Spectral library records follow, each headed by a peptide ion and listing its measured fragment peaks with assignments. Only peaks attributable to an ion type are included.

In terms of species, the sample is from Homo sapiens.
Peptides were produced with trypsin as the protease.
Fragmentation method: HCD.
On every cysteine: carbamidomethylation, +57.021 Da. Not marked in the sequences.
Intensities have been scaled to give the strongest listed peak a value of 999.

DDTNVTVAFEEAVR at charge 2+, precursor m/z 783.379
120.08	61	imm(F)
175.12	362	y1
183.11	48	int(VT-H2O)
186.12	85	int(NV-CO)
198.09	63	int(TN-H2O)
201.12	36	int(VT)
203.07	159	a2
214.12	80	int(NV)
216.10	388	int(TN)
231.06	257	b2
274.19	59	y2
297.16	58	int(TNV-H2O)
304.12	61	a3
314.10	258	b3-H2O
315.17	84	int(TNV)
332.11	82	b3
345.23	226	y3
428.14	222	b4-H2O
446.15	280	b4
474.27	274	y4
527.21	48	b5-H2O
545.22	299	b5
603.31	195	y5
750.38	513	y6
821.42	806	y7
920.48	390	y8
1021.54	999	y9
1120.61	72	y10
Conf.: 99%

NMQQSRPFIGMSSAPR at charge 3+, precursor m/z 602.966
175.12	237	y1
218.10	280	a2
245.13	72	int(PF)
246.09	141	b2
255.14	94	y2-NH3
272.17	89	y2
374.15	85	b3
430.24	112	y4
517.27	249	y5
609.83	51	y11^2
648.31	85	y6
653.34	257	y12^2
653.84	269	y12^2 isotope
705.33	358	y7
717.37	771	y13^2
772.39	116	y14-H2O^2
772.88	210	y14-NH3^2
781.40	999	y14^2
818.42	53	y8
846.92	69	y15^2
989.46	61	b8
1062.54	135	y10
Conf.: 99%

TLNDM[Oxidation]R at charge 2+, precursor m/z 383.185
158.09	11	y1-NH3
175.12	55	y1
187.15	999	a2
215.14	107	b2
258.16	281	y2-CH4SO
322.16	230	y2
332.66	18	y5^2
373.19	45	y3-CH4SO
437.18	50	y3
487.23	542	y4-CH4SO
534.20	48	y4-NH3
551.23	555	y4
600.32	49	y5-CH4SO
647.28	14	y5-NH3
664.32	53	y5
Conf.: 99%